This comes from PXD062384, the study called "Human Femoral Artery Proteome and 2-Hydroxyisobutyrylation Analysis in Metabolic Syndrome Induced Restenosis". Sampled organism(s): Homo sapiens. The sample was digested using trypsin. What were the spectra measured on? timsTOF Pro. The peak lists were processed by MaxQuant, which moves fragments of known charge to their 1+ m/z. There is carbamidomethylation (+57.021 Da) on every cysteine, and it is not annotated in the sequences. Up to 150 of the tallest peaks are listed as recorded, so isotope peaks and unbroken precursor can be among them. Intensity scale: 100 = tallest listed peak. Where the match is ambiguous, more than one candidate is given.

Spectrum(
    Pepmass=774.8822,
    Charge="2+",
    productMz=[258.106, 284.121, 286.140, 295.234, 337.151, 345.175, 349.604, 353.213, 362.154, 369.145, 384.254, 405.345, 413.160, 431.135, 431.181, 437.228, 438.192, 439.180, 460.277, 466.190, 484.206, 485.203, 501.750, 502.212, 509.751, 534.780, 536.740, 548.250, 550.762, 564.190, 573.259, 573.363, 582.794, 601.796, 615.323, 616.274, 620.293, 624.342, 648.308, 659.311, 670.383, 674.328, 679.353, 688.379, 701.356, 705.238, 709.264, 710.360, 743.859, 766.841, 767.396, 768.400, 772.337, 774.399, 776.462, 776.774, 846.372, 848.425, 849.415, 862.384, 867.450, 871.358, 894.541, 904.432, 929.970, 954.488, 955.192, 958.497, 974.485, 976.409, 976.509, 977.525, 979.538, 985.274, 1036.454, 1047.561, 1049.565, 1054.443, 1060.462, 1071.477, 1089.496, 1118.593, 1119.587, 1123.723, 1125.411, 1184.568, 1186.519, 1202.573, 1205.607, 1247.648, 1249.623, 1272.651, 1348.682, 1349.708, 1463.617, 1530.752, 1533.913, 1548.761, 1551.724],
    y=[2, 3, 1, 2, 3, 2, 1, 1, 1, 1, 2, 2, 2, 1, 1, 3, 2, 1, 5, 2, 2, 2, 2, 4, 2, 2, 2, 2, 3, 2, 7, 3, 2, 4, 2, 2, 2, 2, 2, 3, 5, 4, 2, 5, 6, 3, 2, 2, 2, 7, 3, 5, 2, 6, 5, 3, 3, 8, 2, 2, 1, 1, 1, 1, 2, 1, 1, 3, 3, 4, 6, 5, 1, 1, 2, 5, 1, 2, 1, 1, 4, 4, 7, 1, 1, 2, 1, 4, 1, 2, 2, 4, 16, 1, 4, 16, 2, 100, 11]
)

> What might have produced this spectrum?
  EATEAAKCN[Deamidated]LLAEK | near certain, 99%

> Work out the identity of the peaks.
1548.76 prec | 1348.68 y12 | 848.43 y7 | 573.26 b6 | 701.36 b7 | 976.51 y8 | 688.38 y6 | 670.38 y6-H2O | 1047.56 y9 | 460.28 y4 | 1089.50 b10 | 1118.59 y10 | 502.21 b5 | 976.41 b9 | 601.80 b11++ | 1202.57 b11 | 284.12 b3-H2O | 573.36 y5 | 958.50 y8-H2O | 710.36 y13++ | 1247.65 y11 | 484.21 b5-H2O | 615.32 y11-H2O++ | 413.16 b4-H2O | 536.74 b10-NH3++ | 1184.57 b11-H2O | 1071.48 b10-H2O | 431.18 b4

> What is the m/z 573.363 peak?
The ion y5 gives the peak at m/z 573.363; it corresponds to the last 5 residues (LLAEK), charge 1+.

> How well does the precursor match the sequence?
The calculated value is m/z 774.8823, and the resulting error is -0.2 ppm.

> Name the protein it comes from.
Alpha-2-HS-glycoprotein (AHSG, P02765), residues 212 to 225.